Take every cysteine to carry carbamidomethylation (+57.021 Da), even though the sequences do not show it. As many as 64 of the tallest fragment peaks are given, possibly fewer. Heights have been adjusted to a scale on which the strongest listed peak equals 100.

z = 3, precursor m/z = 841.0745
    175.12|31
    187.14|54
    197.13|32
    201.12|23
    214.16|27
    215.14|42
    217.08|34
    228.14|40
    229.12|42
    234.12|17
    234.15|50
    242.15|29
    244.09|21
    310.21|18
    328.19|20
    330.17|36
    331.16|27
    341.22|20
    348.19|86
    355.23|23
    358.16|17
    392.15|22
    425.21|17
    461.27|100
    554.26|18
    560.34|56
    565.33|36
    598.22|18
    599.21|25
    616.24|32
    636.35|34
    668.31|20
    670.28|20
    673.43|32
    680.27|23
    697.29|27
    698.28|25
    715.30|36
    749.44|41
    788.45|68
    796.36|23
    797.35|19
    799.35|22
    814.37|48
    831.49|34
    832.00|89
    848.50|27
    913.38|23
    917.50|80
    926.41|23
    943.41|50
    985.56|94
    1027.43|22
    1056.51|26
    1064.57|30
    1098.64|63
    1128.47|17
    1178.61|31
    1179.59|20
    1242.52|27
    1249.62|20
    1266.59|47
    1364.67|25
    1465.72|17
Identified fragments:
m/z 461.27: y4
m/z 348.19: y3
m/z 917.50: y8
m/z 788.45: y7
m/z 560.34: y5
m/z 187.14: int LT-CO
m/z 943.41: b11
m/z 234.15: y2
m/z 814.37: b10
m/z 229.12: int EV
m/z 215.14: int LT
m/z 228.14: int LN
m/z 330.17: int LTD
m/z 715.30: b9
m/z 217.08: int TD
m/z 197.13: int LT-H2O
m/z 673.43: y6
m/z 616.24: b8
m/z 1178.61: y10
m/z 1064.57: y9
m/z 331.16: y3-NH3
m/z 697.29: b9-H2O
m/z 698.28: b9-NH3
m/z 1364.67: y12
m/z 599.21: b8-NH3
m/z 201.12: int EV-CO
m/z 796.36: b10-H2O
m/z 392.15: int FED
m/z 244.09: int NE
m/z 328.19: int EVV
m/z 797.35: b10-NH3
m/z 598.22: b8-H2O
m/z 358.16: int EDL
m/z 1465.72: y13
Possible peptides: {"GGGGSGNEVVELTDANFEDLVLNSK": "99%"}
Formula: C106H169N29O42
Intensity explained: 58%
Cleavages seen: 15 of 24
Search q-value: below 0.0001
Order not shown by the fragments: G1-E8, D14-A15, S24-K25

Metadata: Peptides were produced with trypsin as the protease. Fragmentation mode: HCD.